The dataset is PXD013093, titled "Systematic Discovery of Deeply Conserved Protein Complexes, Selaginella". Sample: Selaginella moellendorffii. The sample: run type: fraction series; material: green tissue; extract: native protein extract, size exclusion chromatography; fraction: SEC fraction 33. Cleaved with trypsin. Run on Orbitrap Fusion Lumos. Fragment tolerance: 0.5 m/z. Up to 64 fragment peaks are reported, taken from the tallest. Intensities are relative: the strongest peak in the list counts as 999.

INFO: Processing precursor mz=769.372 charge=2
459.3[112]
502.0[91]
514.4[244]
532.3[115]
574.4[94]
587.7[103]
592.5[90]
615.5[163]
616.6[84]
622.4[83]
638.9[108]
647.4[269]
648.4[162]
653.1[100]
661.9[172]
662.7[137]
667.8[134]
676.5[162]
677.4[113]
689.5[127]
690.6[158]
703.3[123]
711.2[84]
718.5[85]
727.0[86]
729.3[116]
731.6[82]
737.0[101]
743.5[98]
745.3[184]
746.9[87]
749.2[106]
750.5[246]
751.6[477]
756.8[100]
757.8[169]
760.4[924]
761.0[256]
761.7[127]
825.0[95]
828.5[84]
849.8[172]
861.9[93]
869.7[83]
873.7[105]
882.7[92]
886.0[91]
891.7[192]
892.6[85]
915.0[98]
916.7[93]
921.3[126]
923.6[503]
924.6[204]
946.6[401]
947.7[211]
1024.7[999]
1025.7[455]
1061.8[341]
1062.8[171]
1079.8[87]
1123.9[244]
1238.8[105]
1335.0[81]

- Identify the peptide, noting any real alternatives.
  GELDVTYLDEDLR
Probability correct: 99%

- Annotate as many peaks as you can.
  532.3 y4+, 647.4 y5+, 923.6 y7+, 1024.7 y8+, 1238.8 y10+, 676.5 y11++, 514.4 b5+, 615.5 b6+, 891.7 b8+, 743.5 y6-NH3+, 873.7 b8-H2O+, 616.6 b6+ isotope, 892.6 b8+ isotope, 924.6 y7+ isotope, 1025.7 y8+ isotope